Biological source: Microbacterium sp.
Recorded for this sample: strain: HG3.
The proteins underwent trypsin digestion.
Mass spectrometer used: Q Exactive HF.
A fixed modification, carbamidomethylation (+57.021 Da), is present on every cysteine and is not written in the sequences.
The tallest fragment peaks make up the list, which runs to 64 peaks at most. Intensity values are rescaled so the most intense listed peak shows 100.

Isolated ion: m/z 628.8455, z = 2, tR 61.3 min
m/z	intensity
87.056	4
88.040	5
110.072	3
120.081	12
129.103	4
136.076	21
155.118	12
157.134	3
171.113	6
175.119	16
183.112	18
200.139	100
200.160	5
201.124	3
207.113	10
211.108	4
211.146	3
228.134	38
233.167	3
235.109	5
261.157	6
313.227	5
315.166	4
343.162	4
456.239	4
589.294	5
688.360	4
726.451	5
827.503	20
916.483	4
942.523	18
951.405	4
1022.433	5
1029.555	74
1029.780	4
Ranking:
- NLSDTVPLIER: 0.95
Mods: none
Theoretical neutral mass: 1255.6772 Da
Precursor error: -0.6 ppm
Bond coverage: 5 of 10
Precursor neutral mass: 1255.676 Da
Stretches of unproven order: N1-L2, V6-E10
Interpreted peaks: 175.119 -> y1, 726.451 -> y6, 827.503 -> y7, 942.523 -> y8, 1029.555 -> y9, 228.134 -> b2, 315.166 -> b3, 211.108 -> b2-NH3, 87.056 -> a1, 200.139 -> a2, 183.112 -> int(LS-H2O), 201.124 -> int(LS), 211.146 -> int(PL), 88.040 -> immonium D